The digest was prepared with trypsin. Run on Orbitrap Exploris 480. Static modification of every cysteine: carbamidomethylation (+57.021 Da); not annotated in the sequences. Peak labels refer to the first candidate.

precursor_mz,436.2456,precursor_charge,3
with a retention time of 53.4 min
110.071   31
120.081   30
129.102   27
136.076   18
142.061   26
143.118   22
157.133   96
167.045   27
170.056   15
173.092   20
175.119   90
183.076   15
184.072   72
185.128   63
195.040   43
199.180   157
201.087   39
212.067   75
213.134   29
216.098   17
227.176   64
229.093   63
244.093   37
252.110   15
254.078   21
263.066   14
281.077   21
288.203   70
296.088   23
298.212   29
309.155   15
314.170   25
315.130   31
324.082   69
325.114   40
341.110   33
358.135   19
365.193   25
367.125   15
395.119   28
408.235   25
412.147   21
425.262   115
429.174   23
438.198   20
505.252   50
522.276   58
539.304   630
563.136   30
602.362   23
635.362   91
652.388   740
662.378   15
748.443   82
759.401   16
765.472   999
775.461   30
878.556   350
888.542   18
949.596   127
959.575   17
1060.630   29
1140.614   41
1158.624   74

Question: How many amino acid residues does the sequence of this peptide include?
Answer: A total of 11 residues.

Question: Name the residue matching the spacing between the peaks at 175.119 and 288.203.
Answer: The gap is 113.084, which matches leucine or isoleucine (L/I), residue mass 113.084.

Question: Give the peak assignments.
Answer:
ion	m/z
imm H	110.071
int(AI-CO)	157.133
int(EA-CO)	173.092
y1	175.119
int(EA-H2O)	183.076
int(AI)	185.128
int(IL-CO)	199.180
int(EA)	201.087
b2-NH3	212.067
y3++	213.134
int(NE-CO)	216.098
int(IL)	227.176
b2	229.093
int(NE)	244.093
int(NH)	252.110
y2	288.203
int(AIL)	298.212
int(EAI)	314.170
int(NEA)	315.130
b3-NH3	341.110
b3	358.135
int(INH)	365.193
y3-NH3	408.235
b4-NH3	412.147
y3	425.262
b4	429.174
y4-NH3	522.276
y4	539.304
y5-NH3	635.362
y5	652.388
y6-NH3	748.443
y6	765.472
y7	878.556
y8	949.596
y9-H2O	1060.630

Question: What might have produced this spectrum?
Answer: NNEAILINHLR (0.99)

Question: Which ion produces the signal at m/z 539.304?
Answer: m/z 539.304 corresponds to y4, i.e. the last 4 residues (NHLR), charge 1+.

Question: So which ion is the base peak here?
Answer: The m/z 765.472 peak is y6, meaning the last 6 residues (LINHLR), charge 1+.